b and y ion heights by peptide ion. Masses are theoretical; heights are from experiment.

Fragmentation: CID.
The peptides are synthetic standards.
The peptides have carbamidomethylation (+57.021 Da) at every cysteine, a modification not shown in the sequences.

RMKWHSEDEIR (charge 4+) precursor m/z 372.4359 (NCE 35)
139.419(2) b3+++
144.578(14) b2++
144.605(14) y2++
175.119(229) y1
201.446(12) b4+++
208.626(6) b3++
209.126(17) y3++
247.132(15) b5+++
266.640(42) y4++
276.143(48) b6+++
288.149(830) b2
288.203(830) y2
295.807(12) y7+++
301.665(27) b4++
319.157(280) b7+++
331.161(7) y5++
357.499(999) b8+++
357.833(999) y8+++
370.195(1) b5++
400.514(486) b9+++
400.532(486) y9+++
413.711(69) b6++
416.244(60) b3
417.246(285) y3
438.208(14) b10+++
443.207(37) y7++
444.212(45) y10+++
478.232(182) b7++
532.273(214) y4
535.745(557) b8++
536.246(557) y8++
600.267(248) b9++
600.294(248) y9++
602.323(11) b4
661.315(14) y5
665.814(2) y10++
739.382(2) b5
748.347(7) y6
885.406(1) y7
1071.485(1) y8

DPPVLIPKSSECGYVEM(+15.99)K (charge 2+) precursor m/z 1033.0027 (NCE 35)
294.148(4) y2
310.140(2) b3
409.208(3) b4
423.191(5) y3
474.282(1) b9++
522.259(23) y4
522.292(23) b5
635.376(63) b6
667.292(1) y11++
685.323(1) y5
715.818(6) y12++
732.429(1) b7
742.344(3) y6
772.360(3) y13++
772.377(3) b14++
821.911(1) b15++
828.902(7) y14++
860.524(1) b8
878.436(1) y15++
886.432(2) b16++
902.375(12) y7
926.963(27) y16++
947.556(2) b9
959.950(3) b17++
975.489(999) y17++
1118.449(5) y9
1163.631(6) b11
1205.481(7) y10
1323.661(1) b12
1333.576(2) y11
1380.683(1) b13
1430.629(142) y12
1543.713(19) y13
1543.746(19) b14
1642.815(6) b15
1656.797(12) y14
1755.866(2) y15
1771.857(5) b16
1852.918(1) y16

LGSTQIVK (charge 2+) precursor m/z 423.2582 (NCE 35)
147.113(213) y1
171.113(346) b2
246.181(144) y2
258.145(59) b3
338.205(42) y6++
359.193(97) b4
359.265(97) y3
487.251(101) b5
487.324(101) y4
588.372(142) y5
600.335(65) b6
675.404(999) y6
699.404(298) b7
732.425(654) y7

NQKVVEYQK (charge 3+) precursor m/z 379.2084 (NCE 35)
138.089(7) y2++
147.113(132) y1
186.106(17) b3++
219.621(31) y3++
235.640(27) b4++
243.109(77) b2
275.171(71) y2
285.174(62) b5++
333.676(141) y5++
349.695(241) b6++
371.204(365) b3
383.211(26) y6++
431.227(86) b7++
438.235(317) y3
447.258(999) y7++
470.272(50) b4
495.256(249) b8++
511.287(778) y8++
567.277(367) y4
569.341(47) b5
666.346(45) y5
698.383(8) b6
765.414(62) y6
861.446(4) b7
893.509(3) y7

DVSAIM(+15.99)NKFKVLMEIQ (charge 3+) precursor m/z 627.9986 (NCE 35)
215.103(7) b2
260.160(26) y2
302.135(3) b3
373.172(5) b4
389.203(9) y3
438.218(1) b8++
486.256(8) b5
504.283(2) y8++
520.244(18) y4
568.331(4) y9++
575.800(8) b10++
633.291(3) b6
633.328(3) y5
681.876(57) b12++
698.870(6) y11++
732.396(6) y6
747.334(84) b7
747.396(84) b13++
755.412(16) y12++
811.918(154) b14++
834.447(100) y14++
860.491(19) y7
868.460(999) b15++
875.429(3) b8
883.981(2) y15++
1007.559(1) y8
1022.498(15) b9
1135.654(1) y9
1150.593(1) b10
1249.661(1) b11
1249.697(1) y10
1362.745(1) b12
1396.733(1) y11
1493.786(1) b13

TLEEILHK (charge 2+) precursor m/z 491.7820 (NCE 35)
147.113(17) y1
215.139(215) b2
255.674(1) y4++
284.172(54) y2
320.195(1) y5++
344.182(39) b3
384.716(71) y6++
397.256(73) y3
418.729(3) b7++
441.258(117) y7++
473.224(71) b4
510.340(77) y4
586.308(31) b5
639.382(206) y5
699.392(26) b6
768.425(999) y6
836.451(95) b7
881.509(17) y7

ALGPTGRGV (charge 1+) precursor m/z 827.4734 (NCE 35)
242.150(2) b3
331.209(22) y3
339.203(9) b4
388.230(62) y4
440.250(41) b5
489.278(15) y5
497.272(67) b6
586.331(117) y6
643.352(257) y7
653.373(999) b7
710.394(154) b8
756.436(46) y8